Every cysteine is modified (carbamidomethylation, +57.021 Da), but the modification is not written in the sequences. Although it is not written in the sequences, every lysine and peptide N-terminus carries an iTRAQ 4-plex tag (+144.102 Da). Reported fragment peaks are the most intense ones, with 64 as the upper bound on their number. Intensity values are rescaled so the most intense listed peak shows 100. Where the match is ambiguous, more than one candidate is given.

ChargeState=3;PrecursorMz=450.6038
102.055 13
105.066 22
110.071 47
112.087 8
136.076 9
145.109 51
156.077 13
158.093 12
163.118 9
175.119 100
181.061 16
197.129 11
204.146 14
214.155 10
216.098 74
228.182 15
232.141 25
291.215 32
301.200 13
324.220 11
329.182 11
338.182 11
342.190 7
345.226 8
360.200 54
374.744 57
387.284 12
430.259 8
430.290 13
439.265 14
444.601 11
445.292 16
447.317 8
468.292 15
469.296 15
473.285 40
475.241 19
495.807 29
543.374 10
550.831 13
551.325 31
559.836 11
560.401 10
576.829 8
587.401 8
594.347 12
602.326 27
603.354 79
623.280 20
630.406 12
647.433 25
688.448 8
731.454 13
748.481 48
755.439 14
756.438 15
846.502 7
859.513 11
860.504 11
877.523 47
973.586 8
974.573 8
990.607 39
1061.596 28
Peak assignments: {"y1 +R": 175.119, "y2 +K": 447.317, "y3 +L": 560.401, "y4 +S": 647.433, "y4^2+": 324.220, "y5 +T": 748.481, "y5^2+": 374.744, "y6 +E": 877.523, "y6^2+": 439.265, "y7 +L": 990.607, "y7^2+": 495.807, "y8^2+ +Q": 559.836, "b1 +S": 232.141, "b2 +Q": 360.200, "b3 +L": 473.285, "b4 +E": 602.326, "y1-NH3": 158.093, "y2-NH3": 430.290, "y3-NH3": 543.374, "y4-NH3": 630.406, "y5-NH3": 731.454, "y6-H2O": 859.513, "y6-NH3": 860.504, "y6-H2O^2+": 430.259, "y7-NH3": 973.586, "y8-H2O^2+": 550.831, "y8-NH3^2+": 551.325, "b2-H2O": 342.190, "a1": 204.146, "a3": 445.292, "precursor-H2O^3+": 444.601, "E immonium": 102.055, "R-NH3 immonium": 112.087, "tag ion": 145.109}
Match: SQLETSLKR (confidence 0.99)
Calculated monoisotopic mass: 1348.7918 Da
Share of listed intensity explained: 59%
Source protein: Aflatoxin B1 aldehyde reductase member 2 (Akr7a2, Q8CG76)
Location: 129-137
Species: Mus musculus
Neutral mass: 1348.790 Da
Order not fixed by the main ion series: none

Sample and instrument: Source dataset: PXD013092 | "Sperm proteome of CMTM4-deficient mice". This sample is of Mus musculus origin. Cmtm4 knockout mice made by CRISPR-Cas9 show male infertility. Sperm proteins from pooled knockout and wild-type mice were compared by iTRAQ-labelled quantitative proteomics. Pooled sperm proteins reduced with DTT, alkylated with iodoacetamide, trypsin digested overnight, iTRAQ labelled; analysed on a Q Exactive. The sample: material: sperm; itraq mix: Cmtm4 knockout and wild type. Protease: trypsin. Analysis was carried out on Q Exactive.